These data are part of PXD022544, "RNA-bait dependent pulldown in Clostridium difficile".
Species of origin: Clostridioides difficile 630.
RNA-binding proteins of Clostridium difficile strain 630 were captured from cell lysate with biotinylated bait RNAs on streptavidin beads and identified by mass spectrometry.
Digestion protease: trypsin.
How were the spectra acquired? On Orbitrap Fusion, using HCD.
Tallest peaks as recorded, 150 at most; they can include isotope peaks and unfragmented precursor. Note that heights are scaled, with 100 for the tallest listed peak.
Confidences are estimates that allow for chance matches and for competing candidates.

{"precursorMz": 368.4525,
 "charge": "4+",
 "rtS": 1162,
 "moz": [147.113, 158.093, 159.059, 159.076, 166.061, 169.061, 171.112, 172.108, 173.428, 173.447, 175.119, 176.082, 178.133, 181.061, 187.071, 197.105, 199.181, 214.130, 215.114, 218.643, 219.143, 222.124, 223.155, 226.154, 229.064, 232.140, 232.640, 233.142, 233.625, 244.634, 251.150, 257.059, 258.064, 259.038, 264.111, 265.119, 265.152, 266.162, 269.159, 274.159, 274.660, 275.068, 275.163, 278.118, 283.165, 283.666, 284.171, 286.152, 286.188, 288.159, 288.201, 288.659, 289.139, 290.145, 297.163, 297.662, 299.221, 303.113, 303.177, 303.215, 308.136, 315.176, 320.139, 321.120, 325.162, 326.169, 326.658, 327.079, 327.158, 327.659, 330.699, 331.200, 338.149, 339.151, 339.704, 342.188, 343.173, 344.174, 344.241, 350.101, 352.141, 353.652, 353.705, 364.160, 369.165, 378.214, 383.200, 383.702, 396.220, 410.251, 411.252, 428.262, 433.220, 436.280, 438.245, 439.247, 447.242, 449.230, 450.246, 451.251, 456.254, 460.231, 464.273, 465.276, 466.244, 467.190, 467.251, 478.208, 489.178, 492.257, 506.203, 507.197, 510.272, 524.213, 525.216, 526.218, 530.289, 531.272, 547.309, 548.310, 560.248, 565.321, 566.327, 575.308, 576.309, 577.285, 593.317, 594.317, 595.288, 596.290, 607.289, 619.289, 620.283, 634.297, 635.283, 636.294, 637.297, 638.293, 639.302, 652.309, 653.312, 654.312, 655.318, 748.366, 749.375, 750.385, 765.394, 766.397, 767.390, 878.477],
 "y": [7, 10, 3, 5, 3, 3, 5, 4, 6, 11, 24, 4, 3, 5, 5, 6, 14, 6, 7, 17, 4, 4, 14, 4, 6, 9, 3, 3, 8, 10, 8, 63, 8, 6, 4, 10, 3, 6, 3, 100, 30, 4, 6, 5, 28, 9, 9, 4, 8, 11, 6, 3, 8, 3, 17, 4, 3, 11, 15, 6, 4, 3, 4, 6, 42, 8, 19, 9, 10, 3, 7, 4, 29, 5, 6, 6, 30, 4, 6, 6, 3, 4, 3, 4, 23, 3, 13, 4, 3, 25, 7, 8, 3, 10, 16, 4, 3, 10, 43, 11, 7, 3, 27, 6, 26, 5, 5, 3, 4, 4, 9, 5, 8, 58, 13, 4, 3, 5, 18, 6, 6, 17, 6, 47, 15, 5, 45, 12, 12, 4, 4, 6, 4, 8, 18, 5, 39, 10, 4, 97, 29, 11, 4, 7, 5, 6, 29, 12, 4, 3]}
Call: EGRIHILGEM[+31.9898]RK (90%)
Molecular formula: C61H107N21O19S
Precursor error: +2.5 ppm
Explained intensity: 43%
Bonds covered: 10 of 11
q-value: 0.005
From protein: Polyribonucleotide nucleotidyltransferase (pnp, Q18BI4)
Residues: 530-541
Taxon: Clostridioides difficile
Observed mass: 1469.781 Da
Ion assignments:
m/z 147.113: y1
m/z 159.076: a2
m/z 169.061: b2-H2O
m/z 187.071: b2
m/z 233.625: y3^2+
m/z 286.188: y2-NH3
m/z 288.159: b5-H2O^2+
m/z 288.659: b5-H2O^2+ isotope
m/z 289.139: y4-H2O^2+
m/z 297.163: b5^2+
m/z 297.662: b5^2+ isotope
m/z 303.215: y2
m/z 315.176: a3
m/z 325.162: b3-H2O
m/z 326.169: b3-H2O isotope
m/z 326.658: y5^2+
m/z 327.158: y5^2+ isotope
m/z 327.659: y5^2+ 2nd isotope
m/z 343.173: b3
m/z 344.174: b3 isotope
m/z 350.101: GEM[+31.9898] internal
m/z 353.705: b6^2+
m/z 383.200: y6^2+
m/z 383.702: y6^2+ isotope
m/z 410.251: b7^2+
m/z 428.262: a4
m/z 438.245: b4-H2O
m/z 439.247: b4-H2O isotope
m/z 456.254: b4
m/z 464.273: GRIH internal
m/z 465.276: GRIH internal isotope
m/z 466.244: y3
m/z 467.251: y3 isotope
m/z 506.203: GEM[+31.9898]R internal
m/z 565.321: a5
m/z 566.327: a5 isotope
m/z 575.308: b5-H2O
m/z 576.309: b5-H2O isotope
m/z 593.317: b5
m/z 594.317: b5 isotope
m/z 595.288: y4
m/z 596.290: y4 isotope
m/z 634.297: y5-H2O
m/z 635.283: y5-NH3
m/z 652.309: y5
m/z 653.312: y5 isotope
m/z 654.312: y5 2nd isotope
m/z 655.318: y5 3rd isotope
m/z 748.366: y6-NH3
m/z 749.375: y6-NH3 isotope
m/z 765.394: y6
m/z 766.397: y6 isotope
m/z 878.477: y7